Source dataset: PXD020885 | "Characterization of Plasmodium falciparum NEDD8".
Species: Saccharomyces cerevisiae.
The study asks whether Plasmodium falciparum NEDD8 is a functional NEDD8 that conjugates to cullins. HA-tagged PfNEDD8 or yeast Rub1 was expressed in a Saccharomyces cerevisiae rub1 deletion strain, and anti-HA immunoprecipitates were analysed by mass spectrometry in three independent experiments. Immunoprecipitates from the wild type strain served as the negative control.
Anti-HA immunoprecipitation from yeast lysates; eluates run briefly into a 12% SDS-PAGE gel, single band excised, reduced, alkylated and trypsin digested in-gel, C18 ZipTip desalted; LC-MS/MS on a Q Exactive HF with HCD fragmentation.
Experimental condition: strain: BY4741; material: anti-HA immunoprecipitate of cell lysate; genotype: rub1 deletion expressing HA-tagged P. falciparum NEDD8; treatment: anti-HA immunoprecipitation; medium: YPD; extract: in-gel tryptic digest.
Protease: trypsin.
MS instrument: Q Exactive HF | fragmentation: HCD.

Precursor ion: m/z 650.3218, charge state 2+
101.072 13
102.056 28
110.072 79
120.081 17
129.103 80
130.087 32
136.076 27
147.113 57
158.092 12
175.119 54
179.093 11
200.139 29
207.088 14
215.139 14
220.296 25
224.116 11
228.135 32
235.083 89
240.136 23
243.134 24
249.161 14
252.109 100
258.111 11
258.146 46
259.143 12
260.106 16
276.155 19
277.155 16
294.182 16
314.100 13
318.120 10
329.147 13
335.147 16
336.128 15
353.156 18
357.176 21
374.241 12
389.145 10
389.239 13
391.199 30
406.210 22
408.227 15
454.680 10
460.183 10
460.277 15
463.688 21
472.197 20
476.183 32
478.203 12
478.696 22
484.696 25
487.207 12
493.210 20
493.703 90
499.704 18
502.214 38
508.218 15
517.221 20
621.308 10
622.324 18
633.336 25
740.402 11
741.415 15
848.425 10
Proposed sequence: NHTVMQEALEK
Conf.: 0.99
Also possible: none found
Mods: none
Mass error: +0.1 ppm
Bond coverage: 7 of 10
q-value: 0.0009
Source protein: Glycogen phosphorylase (GPH1, P06738)
Taxon: Saccharomyces cerevisiae
Residues whose order the peaks leave open: N1-H2, M5-E7
Matched peaks: 101.072: immonium Q, 102.056: immonium E, 110.072: immonium H, 129.103: y1-H2O, 130.087: y1-NH3, 147.113: y1, 224.116: a2, 235.083: b2-NH3, 252.109: b2, 258.146: y2-H2O, 276.155: y2, 329.147: internal QEA, 335.147: b3-H2O, 336.128: b3-NH3, 353.156: b3, 389.239: y3, 460.183: internal MQEA, 460.277: y4, 848.425: y7